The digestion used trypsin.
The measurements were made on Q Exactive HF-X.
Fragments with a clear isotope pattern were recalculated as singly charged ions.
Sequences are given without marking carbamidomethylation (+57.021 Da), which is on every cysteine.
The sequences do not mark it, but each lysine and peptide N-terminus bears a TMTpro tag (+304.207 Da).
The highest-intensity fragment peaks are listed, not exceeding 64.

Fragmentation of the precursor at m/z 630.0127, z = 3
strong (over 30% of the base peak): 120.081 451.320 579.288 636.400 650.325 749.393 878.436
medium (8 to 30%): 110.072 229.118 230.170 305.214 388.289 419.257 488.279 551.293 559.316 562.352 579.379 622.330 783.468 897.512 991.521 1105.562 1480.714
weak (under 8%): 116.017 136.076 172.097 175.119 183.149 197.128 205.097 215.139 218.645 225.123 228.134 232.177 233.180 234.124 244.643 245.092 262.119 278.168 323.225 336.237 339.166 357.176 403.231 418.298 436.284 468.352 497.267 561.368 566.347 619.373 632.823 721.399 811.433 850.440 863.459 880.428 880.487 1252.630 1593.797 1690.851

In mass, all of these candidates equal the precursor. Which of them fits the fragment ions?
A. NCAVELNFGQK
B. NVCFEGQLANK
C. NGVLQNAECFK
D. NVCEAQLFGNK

Option A: NCAVELNFGQK. Tally of matched b and y ions: 13 for A, 4 for B, 2 for C and 3 for D.

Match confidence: very strong, 99%
Peak assignments: 120.081 (immonium F), 205.097 (internal FG), 228.134 (internal LN), 229.118 (internal VE), 234.124 (internal NF-28), 262.119 (internal NF), 305.214 (cleaved tag), 339.166 (internal ELN-18), 357.176 (internal ELN), 419.257 (b1), 451.320 (y1), 551.293 (a2), 561.368 (y2-18), 562.352 (y2-17), 579.288 (b2), 579.379 (y2), 619.373 (y3-17), 622.330 (a3), 636.400 (y3), 650.325 (b3), 721.399 (a4), 749.393 (b4), 783.468 (y4), 850.440 (a5), 878.436 (b5), 880.487 (y5-17), 897.512 (y5), 991.521 (b6), 1105.562 (b7), 1252.630 (b8)